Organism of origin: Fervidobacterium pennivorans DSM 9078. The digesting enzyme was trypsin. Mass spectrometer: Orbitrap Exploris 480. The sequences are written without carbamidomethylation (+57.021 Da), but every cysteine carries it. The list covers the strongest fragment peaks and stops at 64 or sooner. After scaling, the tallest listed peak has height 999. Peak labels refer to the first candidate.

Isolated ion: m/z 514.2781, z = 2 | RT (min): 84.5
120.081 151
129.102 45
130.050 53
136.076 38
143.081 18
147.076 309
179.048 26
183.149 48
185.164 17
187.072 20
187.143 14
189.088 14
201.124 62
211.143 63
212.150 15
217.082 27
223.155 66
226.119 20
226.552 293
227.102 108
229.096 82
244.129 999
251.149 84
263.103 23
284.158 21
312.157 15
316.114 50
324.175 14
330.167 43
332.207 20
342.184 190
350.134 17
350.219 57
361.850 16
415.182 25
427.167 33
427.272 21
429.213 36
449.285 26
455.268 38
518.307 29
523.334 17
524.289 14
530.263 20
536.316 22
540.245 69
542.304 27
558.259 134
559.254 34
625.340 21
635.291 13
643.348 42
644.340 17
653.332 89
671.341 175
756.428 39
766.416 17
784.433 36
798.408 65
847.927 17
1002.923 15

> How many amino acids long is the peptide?
Length: 9 residues.

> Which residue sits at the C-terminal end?
Glutamine [Q].

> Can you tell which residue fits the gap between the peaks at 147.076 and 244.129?
gap=97.053; residue=proline (P); residue mass=97.053

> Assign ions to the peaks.
130.050 (y1-NH3), 147.076 (y1), 183.149 (a2), 189.088 (internal SE-CO), 201.124 (internal LS), 211.143 (b2), 217.082 (internal SE), 226.119 (y2-H2O), 227.102 (y2-NH3), 244.129 (y2), 312.157 (internal LSE-H2O), 324.175 (b3-H2O), 330.167 (internal LSE), 342.184 (b3), 427.272 (a4), 429.213 (internal PMLS), 455.268 (b4), 524.289 (b5-H2O), 542.304 (b5), 558.259 (internal PMLSE), 643.348 (a6), 653.332 (b6-H2O), 671.341 (b6), 756.428 (a7), 766.416 (b7-H2O), 784.433 (b7)

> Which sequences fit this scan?
IPMLSEIPQ
Confidence: 99%

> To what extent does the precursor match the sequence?
Theory gives m/z 514.2783; the error is then -0.3 ppm.

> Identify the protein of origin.
Amino acid racemase (Ferpe_0789, H9UBL2), residues 86 to 94.

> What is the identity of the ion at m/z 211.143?
That peak, m/z 211.143, is b2: the first 2 residues (IP), charge 1+.